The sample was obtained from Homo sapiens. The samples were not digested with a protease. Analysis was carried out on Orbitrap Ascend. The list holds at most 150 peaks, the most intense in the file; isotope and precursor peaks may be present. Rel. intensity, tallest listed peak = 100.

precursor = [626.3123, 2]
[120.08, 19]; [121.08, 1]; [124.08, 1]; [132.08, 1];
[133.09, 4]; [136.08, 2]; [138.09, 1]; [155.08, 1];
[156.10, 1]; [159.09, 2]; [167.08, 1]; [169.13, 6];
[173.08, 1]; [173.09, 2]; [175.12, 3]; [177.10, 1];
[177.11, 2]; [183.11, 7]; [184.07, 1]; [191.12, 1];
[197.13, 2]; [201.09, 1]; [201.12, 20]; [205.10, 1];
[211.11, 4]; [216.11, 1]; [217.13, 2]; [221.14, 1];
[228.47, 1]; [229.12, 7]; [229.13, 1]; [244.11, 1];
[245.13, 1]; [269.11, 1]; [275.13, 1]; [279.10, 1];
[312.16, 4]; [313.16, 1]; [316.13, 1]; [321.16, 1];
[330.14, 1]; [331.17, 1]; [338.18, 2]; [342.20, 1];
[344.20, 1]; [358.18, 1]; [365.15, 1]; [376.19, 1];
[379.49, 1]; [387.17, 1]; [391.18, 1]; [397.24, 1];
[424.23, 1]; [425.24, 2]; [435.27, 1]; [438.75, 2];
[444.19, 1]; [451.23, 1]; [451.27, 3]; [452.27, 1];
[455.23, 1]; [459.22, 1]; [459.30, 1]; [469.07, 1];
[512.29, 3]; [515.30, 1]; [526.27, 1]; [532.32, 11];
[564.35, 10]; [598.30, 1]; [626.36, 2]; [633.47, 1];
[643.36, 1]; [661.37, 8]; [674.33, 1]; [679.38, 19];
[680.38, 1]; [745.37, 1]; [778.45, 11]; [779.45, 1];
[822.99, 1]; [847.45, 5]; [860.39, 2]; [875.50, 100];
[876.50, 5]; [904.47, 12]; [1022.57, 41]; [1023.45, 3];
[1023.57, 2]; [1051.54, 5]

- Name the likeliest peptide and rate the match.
  #1 EAFGWEPFIR, confident, 99%

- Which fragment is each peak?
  {"175.12": "y(1) +R", "435.27": "y(3) +FI", "532.32": "y(4) +P", "661.37": "y(5) +E", "847.45": "y(6) +W", "424.23": "y(6)^2", "904.47": "y(7) +G", "1051.54": "y(8) +F", "526.27": "y(8)^2", "201.09": "b(2) +EA", "515.30": "y(4)-NH3", "643.36": "y(5)-H2O", "330.14": "b(3)-H2O", "387.17": "b(4)-H2O", "173.09": "a(2)", "391.18": "internal FGW", "120.08": "F immonium", "159.09": "W immonium", "121.08": "F immonium 13C"}
Further peaks fit a co-eluting peptide: EVFPVDLIYR [z=2] - b(2) 229.12, y(2) 338.18, b(3) 376.19, y(3) 451.27, y(4) 564.35, y(5) 679.38, y(6) 778.45, y(7) 875.50, y(8) 1022.57